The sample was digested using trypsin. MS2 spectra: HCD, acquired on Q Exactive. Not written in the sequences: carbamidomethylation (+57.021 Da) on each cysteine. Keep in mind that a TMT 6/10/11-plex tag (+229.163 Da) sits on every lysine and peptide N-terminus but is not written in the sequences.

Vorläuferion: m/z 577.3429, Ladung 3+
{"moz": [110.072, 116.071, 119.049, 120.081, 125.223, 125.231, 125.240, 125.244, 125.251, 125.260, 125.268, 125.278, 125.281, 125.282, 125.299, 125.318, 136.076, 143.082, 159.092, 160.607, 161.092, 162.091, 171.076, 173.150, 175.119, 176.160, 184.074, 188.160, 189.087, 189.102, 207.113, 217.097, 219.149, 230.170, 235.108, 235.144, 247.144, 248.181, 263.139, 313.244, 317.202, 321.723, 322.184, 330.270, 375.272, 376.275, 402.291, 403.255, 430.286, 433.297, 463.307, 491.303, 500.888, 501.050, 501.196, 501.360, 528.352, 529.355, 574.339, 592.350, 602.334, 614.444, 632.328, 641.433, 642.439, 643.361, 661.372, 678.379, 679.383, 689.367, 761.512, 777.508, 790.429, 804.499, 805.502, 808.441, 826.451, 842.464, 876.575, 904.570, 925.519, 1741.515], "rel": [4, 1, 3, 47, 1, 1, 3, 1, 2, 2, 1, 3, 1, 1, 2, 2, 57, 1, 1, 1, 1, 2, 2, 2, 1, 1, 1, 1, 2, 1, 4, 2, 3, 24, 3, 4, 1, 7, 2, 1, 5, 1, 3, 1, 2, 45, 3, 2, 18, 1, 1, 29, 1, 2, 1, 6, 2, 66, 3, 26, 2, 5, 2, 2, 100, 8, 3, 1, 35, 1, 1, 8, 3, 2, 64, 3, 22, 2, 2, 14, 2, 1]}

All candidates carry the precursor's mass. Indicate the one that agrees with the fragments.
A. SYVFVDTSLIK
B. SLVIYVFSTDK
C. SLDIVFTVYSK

Answer B: SLVIYVFSTDK. Matched b and y fragment ions: 2 for A, 12 for B and 4 for C.

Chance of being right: 99%
Labelled peaks: {"120.081": "imm F", "136.076": "imm Y", "161.092": "int(ST-CO)", "171.076": "int(ST-H2O)", "189.087": "int(ST)", "207.113": "int(FS-CO)", "217.097": "int(FS-H2O)", "219.149": "int(VF-CO)", "230.170": "whole tag", "235.108": "int(FS)", "235.144": "int(YV-CO)", "247.144": "int(VF)", "263.139": "int(YV)", "317.202": "b1", "376.275": "y1", "402.291": "a2", "430.286": "b2", "491.303": "y2", "501.360": "a3", "529.355": "b3", "574.339": "y3-H2O", "592.350": "y3", "614.444": "a4", "642.439": "b4", "661.372": "y4-H2O", "679.383": "y4", "777.508": "a5", "805.502": "b5", "808.441": "y5-H2O", "826.451": "y5", "876.575": "a6", "904.570": "b6", "925.519": "y6"}